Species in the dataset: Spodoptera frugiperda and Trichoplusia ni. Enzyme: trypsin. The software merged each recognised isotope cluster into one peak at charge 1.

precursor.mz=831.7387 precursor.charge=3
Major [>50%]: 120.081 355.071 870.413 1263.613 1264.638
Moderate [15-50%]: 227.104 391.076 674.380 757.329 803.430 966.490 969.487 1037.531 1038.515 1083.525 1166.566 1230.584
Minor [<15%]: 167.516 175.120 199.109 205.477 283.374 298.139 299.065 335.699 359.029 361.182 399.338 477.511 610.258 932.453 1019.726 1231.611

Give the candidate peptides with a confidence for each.
TANAHDFIVNFPEAYETLVGER (almost certain, 99%)

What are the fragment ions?
120.081 is Imm-F; 175.120 is y1; 199.109 is PE-CO internal; 227.104 is PE internal; 298.139 is PEA internal; 361.182 is y3; 610.258 is b6; 674.380 is y6; 757.329 is b7; 803.430 is y7; 870.413 is b8; 966.490 is y8; 969.487 is b9; 1037.531 is y9; 1083.525 is b10; 1166.566 is y10; 1230.584 is b11; 1263.613 is y11